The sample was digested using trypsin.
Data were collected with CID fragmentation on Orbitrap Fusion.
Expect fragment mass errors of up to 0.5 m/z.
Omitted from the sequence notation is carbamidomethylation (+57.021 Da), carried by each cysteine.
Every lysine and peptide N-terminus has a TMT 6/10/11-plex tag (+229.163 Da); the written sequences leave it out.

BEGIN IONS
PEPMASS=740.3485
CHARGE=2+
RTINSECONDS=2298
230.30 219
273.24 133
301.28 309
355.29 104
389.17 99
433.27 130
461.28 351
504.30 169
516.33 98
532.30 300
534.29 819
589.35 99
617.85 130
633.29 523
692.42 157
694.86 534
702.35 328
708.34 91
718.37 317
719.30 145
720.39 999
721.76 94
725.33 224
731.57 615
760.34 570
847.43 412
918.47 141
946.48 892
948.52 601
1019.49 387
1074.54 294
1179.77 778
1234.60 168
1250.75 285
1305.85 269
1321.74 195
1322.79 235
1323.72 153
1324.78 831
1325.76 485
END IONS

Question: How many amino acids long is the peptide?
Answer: Residue count: 11.

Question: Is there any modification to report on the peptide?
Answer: Modifications to report: none.

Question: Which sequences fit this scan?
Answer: ACATSPEQCAR
P(correct): 99%

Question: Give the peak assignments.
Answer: 534.29 [y4] | 760.34 [y6] | 847.43 [y7] | 948.52 [y8] | 1019.49 [y9] | 301.28 [b1] | 461.28 [b2] | 532.30 [b3] | 633.29 [b4] | 720.39 [b5] | 946.48 [b7] | 1074.54 [b8] | 1234.60 [b9] | 389.17 [y3-NH3] | 516.33 [y4-H2O] | 702.35 [b5-H2O] | 273.24 [a1] | 433.27 [a2] | 504.30 [a3] | 692.42 [a5] | 918.47 [a7] | 731.57 [prec-H2O^2]

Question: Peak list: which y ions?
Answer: y4, y6, y7, y8 and y9.

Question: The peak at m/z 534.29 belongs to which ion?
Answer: m/z 534.29 is assigned as y4, that is, the last 4 residues (QCAR), charge 1+.